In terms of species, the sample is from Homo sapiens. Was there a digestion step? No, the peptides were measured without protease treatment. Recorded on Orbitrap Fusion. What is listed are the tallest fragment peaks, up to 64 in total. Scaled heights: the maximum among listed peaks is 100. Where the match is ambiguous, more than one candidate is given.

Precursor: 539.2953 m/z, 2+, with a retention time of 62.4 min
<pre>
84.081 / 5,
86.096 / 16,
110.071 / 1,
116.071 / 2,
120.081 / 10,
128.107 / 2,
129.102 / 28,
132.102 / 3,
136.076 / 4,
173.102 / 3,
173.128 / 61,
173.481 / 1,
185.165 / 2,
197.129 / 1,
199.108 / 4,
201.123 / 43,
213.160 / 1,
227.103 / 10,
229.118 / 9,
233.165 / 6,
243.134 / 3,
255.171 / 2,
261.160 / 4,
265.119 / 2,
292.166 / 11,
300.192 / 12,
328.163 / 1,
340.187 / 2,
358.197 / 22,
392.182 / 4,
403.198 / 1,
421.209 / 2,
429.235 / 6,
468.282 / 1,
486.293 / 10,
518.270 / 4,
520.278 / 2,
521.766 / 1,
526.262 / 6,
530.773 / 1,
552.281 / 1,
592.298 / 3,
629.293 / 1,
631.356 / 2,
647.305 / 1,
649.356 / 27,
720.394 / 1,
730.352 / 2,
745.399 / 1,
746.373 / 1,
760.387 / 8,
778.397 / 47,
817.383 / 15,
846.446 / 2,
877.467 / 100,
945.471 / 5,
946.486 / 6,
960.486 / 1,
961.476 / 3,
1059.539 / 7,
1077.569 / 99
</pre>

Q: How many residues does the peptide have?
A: Residue count: 9.

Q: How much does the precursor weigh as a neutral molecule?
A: Neutral mass = 2 × (m/z − 1.00728) = 1076.576 Da.

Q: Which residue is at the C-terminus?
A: Leucine or isoleucine [L/I].

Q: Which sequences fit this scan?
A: SLVEYKPEL
Assignment confidence: 99%

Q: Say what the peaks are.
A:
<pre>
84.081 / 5 imm(K-NH3),
86.096 / 16 imm(L/I),
110.071 / 1 none,
116.071 / 2 none,
120.081 / 10 none,
128.107 / 2 none,
129.102 / 28 none,
132.102 / 3 y1,
136.076 / 4 imm(Y),
173.102 / 3 none,
173.128 / 61 a2,
173.481 / 1 none,
185.165 / 2 int. LV-CO,
197.129 / 1 none,
199.108 / 4 int. PE-CO,
201.123 / 43 b2,
213.160 / 1 int. LV,
227.103 / 10 int. PE,
229.118 / 9 int. VE,
233.165 / 6 none,
243.134 / 3 y2-H2O,
255.171 / 2 none,
261.160 / 4 none,
265.119 / 2 none,
292.166 / 11 int. YK,
300.192 / 12 b3,
328.163 / 1 none,
340.187 / 2 y3-H2O,
358.197 / 22 y3,
392.182 / 4 int. VEY,
403.198 / 1 int. EYK-H2O,
421.209 / 2 int. EYK,
429.235 / 6 b4,
468.282 / 1 y4-H2O,
486.293 / 10 y4,
518.270 / 4 none,
520.278 / 2 int. VEYK,
521.766 / 1 none,
526.262 / 6 none,
530.773 / 1 none,
552.281 / 1 none,
592.298 / 3 b5,
629.293 / 1 none,
631.356 / 2 none,
647.305 / 1 none,
649.356 / 27 y5,
720.394 / 1 b6,
730.352 / 2 none,
745.399 / 1 none,
746.373 / 1 none,
760.387 / 8 y6-H2O,
778.397 / 47 y6,
817.383 / 15 none,
846.446 / 2 none,
877.467 / 100 y7,
945.471 / 5 none,
946.486 / 6 b8,
960.486 / 1 none,
961.476 / 3 none,
1059.539 / 7 none,
1077.569 / 99 none
</pre>
Likely also present: FLSGFPTTHA, 2+, precursor 539.27. Ions: b2 261.160, y3 328.163, y5 526.262, b5 552.281, y7 730.352, y8 817.383